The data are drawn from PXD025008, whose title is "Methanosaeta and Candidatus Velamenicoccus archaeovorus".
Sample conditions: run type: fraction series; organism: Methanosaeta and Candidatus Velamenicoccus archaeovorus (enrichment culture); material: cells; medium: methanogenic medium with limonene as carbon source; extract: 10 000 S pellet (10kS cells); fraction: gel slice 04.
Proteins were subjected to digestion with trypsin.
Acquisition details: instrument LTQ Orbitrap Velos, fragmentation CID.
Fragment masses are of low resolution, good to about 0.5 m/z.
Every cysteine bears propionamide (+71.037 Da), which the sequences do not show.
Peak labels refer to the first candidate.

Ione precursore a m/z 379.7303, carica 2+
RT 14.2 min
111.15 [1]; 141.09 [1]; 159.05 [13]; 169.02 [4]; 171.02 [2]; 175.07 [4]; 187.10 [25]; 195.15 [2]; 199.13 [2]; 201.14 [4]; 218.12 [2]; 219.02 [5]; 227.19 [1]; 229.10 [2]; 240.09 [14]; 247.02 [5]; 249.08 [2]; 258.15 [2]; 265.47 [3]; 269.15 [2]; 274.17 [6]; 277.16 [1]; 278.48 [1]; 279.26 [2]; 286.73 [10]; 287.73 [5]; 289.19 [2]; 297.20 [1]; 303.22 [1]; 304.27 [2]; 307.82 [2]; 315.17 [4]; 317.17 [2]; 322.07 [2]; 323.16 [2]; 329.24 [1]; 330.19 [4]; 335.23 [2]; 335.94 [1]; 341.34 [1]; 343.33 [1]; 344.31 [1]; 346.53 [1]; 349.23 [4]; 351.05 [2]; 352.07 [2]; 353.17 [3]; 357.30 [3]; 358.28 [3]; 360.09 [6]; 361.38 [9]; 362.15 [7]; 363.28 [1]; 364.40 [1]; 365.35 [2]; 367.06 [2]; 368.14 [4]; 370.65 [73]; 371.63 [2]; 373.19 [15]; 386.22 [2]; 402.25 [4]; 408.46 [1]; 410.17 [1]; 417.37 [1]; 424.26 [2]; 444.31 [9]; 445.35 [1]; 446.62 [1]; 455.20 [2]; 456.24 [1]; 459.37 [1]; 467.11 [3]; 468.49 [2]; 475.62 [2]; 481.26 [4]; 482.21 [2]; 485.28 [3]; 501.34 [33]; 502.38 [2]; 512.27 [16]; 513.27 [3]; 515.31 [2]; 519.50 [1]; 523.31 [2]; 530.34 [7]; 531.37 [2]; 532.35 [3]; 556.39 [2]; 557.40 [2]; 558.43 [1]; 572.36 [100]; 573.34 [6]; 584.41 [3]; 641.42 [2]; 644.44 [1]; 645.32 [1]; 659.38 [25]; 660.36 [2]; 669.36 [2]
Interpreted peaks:
175.07 y1 +R
274.17 y2 +V
373.19 y3 +V
444.31 y4 +A
501.34 y5 +G
572.36 y6 +A
286.73 y6²⁺
659.38 y7 +S
187.10 b2 +VS
258.15 b3 +A
315.17 b4 +G
386.22 b5 +A
485.28 b6 +V
584.41 b7 +V
641.42 y7-H2O
169.02 b2-H2O
240.09 b3-H2O
368.14 b5-H2O
159.05 a2
370.65 parent-H2O²⁺
445.35 y4+i
502.38 y5+i
573.34 y6+i
660.36 y7+i
Hits: {"VSAGAVVR": "confident, 99%"}
Modifications: none
Cleavages seen: 7 of 7
Observed mass: 757.446 Da